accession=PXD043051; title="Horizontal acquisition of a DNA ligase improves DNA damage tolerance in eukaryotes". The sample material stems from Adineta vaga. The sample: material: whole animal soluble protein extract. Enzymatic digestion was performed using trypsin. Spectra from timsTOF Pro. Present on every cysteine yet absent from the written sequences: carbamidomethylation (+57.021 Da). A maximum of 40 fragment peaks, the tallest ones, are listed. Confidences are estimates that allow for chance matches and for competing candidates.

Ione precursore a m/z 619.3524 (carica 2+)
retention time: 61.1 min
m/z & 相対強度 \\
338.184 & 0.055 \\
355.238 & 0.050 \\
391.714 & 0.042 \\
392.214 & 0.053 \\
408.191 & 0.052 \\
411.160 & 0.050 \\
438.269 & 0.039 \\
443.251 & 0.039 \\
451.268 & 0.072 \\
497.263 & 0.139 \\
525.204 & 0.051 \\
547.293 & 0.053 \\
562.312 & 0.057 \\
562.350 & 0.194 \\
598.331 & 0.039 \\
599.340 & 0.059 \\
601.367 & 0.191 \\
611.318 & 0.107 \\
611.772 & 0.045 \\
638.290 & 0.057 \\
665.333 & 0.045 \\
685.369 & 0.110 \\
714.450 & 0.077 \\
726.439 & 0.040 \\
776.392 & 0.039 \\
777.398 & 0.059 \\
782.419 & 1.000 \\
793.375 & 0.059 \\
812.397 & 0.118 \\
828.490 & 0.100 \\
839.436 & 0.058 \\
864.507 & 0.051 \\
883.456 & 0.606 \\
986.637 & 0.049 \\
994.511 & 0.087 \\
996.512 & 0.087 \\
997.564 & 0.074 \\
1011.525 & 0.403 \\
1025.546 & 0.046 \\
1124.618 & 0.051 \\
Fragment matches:
y2 +YR	338.18
y3 +L	451.27
y4 +F	598.33
y5 +S	685.37
y6 +P	782.42
y6 2+	391.71
y7 +T	883.46
y8 +Q	1011.53
y9 +L	1124.62
b3 +LLQ	355.24
y8-NH3	994.51
y8-H2O 2+	497.26
b4-H2O	438.27
Top hit: LLQTPSFLYR
Reliability: 50%
Competing matches: ILQTPSFLYR, 50%
Mass alone cannot separate the I and L versions.